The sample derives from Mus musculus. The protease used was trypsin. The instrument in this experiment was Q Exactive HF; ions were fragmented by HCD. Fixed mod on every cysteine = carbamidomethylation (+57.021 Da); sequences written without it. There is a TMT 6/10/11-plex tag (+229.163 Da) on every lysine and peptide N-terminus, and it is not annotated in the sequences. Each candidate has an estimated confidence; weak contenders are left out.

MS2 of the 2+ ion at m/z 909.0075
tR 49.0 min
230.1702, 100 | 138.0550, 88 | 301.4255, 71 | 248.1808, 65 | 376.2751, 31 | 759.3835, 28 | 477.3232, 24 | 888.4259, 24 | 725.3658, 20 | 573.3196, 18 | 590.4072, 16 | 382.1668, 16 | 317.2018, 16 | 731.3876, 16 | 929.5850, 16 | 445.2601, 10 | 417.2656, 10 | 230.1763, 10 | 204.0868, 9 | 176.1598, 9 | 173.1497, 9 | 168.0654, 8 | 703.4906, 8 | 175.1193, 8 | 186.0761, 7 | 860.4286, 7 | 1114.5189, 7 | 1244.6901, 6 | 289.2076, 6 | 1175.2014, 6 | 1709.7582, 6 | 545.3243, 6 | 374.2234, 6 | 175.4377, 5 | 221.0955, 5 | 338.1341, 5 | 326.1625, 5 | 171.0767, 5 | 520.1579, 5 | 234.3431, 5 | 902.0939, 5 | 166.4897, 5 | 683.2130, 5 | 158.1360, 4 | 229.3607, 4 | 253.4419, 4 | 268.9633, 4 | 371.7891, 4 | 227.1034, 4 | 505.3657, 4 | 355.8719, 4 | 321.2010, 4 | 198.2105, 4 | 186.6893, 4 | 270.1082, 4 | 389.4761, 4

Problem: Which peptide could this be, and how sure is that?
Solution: SGAQGEEPELLTK (confidence 0.99)

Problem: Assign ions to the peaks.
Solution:
* 230.17 = whole tag
* 289.21 = a1
* 317.20 = b1
* 374.22 = b2
* 376.28 = y1
* 417.27 = a3
* 445.26 = b3
* 477.32 = y2
* 545.32 = a4
* 573.32 = b4
* 590.41 = y3
* 703.49 = y4
* 731.39 = a6
* 759.38 = b6
* 860.43 = a7
* 888.43 = b7
* 929.59 = y6
* 1114.52 = b9
* 1244.69 = y9

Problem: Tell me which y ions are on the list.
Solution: y1, y2, y3, y4, y6 and y9.

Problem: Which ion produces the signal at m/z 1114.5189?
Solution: m/z 1114.5189 is labelled b9, which refers to the first 9 residues (SGAQGEEPE), charge 1+.

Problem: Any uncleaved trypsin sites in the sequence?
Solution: There are none.